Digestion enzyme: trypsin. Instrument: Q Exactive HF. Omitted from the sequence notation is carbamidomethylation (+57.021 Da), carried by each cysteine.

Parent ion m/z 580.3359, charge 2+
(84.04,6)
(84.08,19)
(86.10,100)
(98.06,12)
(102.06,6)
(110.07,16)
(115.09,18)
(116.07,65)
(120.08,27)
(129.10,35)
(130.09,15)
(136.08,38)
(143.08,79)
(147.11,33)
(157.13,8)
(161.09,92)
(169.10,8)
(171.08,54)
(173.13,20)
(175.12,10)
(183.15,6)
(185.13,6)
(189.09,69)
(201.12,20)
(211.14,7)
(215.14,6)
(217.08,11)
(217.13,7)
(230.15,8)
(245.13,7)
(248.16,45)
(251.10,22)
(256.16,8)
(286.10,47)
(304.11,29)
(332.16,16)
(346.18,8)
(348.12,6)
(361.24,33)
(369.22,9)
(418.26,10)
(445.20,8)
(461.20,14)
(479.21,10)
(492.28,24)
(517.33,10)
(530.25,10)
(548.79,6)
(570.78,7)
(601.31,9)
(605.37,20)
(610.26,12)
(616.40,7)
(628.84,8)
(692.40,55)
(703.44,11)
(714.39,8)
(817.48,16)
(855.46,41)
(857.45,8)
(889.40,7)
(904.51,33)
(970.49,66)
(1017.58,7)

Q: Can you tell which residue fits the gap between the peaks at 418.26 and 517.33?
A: Taking the difference yields 99.07, in agreement with valine (V), residue mass 99.07.

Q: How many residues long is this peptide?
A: Its length is 12 residues.

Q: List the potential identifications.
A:
1) AALSNSVVSALK | 99%

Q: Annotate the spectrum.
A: 86.10 = imm(L/I) | 143.08 = b2 | 129.10 = y1-H2O | 147.11 = y1 | 904.51 = y9 | 84.08 = imm(K-NH3) | 115.09 = a2 | 817.48 = y8 | 130.09 = y1-NH3 | 703.44 = y7 | 517.33 = y5 | 418.26 = y4 | 256.16 = b3 | 616.40 = y6
Apparently also in the isolation window: STDYSLMITK (2+, m/z 579.79): 189.09 = b2 | 248.16 = y2 | 304.11 = b3 | 361.24 = y3 | 492.28 = y4 | 605.37 = y5 | 692.40 = y6 | 855.46 = y7 | 970.49 = y8